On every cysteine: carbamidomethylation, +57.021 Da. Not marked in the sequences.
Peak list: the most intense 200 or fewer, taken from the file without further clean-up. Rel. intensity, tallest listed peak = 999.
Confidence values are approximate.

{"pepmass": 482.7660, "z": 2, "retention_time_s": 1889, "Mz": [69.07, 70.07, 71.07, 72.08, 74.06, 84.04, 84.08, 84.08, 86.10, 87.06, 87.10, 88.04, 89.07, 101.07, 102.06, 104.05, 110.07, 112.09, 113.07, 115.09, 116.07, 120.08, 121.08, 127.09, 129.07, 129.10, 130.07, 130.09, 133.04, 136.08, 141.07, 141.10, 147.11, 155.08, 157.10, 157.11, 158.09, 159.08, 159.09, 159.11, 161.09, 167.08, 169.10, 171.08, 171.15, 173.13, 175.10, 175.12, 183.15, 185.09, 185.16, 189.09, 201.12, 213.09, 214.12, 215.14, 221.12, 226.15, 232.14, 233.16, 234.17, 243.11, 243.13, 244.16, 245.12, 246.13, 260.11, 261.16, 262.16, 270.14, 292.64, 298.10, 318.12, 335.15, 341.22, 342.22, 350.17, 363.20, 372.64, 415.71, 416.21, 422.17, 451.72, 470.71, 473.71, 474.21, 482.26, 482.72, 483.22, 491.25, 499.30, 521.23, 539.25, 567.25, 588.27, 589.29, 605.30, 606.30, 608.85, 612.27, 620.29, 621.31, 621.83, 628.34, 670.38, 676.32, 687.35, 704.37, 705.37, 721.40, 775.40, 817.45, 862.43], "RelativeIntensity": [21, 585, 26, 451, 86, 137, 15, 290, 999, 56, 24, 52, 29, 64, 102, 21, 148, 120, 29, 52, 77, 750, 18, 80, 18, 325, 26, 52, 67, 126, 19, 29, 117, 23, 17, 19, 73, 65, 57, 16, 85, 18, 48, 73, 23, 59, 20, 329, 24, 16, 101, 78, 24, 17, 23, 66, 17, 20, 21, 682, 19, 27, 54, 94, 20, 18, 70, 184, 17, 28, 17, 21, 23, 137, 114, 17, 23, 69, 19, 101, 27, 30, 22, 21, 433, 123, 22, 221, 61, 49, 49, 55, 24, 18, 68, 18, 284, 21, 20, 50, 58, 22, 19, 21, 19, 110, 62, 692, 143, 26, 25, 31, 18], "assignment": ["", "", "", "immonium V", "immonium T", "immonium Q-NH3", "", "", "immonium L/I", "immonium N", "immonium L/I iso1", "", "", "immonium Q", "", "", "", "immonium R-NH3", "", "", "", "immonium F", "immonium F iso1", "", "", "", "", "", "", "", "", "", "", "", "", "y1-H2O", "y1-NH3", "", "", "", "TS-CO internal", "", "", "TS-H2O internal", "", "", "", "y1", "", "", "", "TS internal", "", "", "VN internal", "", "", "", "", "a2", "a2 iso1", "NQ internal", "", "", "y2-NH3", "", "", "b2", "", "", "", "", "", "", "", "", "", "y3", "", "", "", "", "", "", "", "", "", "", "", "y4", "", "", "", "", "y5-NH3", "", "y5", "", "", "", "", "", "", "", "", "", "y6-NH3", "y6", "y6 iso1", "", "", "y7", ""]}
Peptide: FIVNQTSR
Confidence in the match: 99%
Other possibilities: none
Formula: C42H69N13O13 | Theoretical neutral mass: 963.5138 Da | Precursor mass error: +3.8 ppm | Matched intensity: 52% | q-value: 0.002 | Source protein: ATPase V1 complex subunit H C-terminal domain-containing protein (DPMN_183171, A0A9D4I3D5)

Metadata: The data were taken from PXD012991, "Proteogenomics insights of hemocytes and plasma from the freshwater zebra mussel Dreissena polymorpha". Species of origin: Dreissena polymorpha. Proteins were cut into peptides with trypsin. For these measurements the instrument was Q Exactive.